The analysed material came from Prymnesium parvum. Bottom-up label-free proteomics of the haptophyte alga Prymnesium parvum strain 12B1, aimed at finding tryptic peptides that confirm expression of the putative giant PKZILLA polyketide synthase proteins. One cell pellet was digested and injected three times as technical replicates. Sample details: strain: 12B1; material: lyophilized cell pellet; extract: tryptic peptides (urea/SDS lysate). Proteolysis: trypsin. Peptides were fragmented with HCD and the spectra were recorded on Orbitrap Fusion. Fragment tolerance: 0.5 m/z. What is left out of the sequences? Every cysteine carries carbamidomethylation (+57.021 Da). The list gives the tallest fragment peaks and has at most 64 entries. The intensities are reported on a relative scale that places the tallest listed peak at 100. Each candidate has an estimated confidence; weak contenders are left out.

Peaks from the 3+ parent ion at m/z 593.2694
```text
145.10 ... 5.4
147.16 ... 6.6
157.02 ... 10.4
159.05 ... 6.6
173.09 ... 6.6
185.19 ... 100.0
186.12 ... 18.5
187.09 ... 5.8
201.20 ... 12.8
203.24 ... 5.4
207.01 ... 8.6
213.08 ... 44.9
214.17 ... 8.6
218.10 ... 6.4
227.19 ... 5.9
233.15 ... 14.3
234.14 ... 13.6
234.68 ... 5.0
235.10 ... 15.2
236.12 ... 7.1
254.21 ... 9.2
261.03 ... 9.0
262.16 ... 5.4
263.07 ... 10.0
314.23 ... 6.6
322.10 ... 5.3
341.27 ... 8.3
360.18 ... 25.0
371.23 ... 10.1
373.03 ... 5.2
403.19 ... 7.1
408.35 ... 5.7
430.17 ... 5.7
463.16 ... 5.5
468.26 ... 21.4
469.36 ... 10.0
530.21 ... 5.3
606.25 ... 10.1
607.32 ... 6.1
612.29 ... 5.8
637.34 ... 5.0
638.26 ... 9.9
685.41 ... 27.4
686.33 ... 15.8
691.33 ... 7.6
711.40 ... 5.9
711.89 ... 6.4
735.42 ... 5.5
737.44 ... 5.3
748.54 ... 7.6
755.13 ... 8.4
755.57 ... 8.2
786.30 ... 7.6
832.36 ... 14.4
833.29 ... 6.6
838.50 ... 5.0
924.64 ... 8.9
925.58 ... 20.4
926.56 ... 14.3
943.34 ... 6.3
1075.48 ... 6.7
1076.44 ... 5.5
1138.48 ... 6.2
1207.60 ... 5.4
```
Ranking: {"VIPDFMDQFGCPHSK": "99%"}
Mods: only the fixed ones
Calculated mass: 1776.7964 Da
Matched intensity: 37%
Cleavages seen: 6 of 14
Peak labels: 147.16 [y1], 234.14 [y2], 371.23 [y3], 468.26 [y4], 235.10 [y4++], 832.36 [y7], 213.08 [b2], 185.19 [a2], 685.41 [y6 or b6-H2O], 833.29 [y7 13C]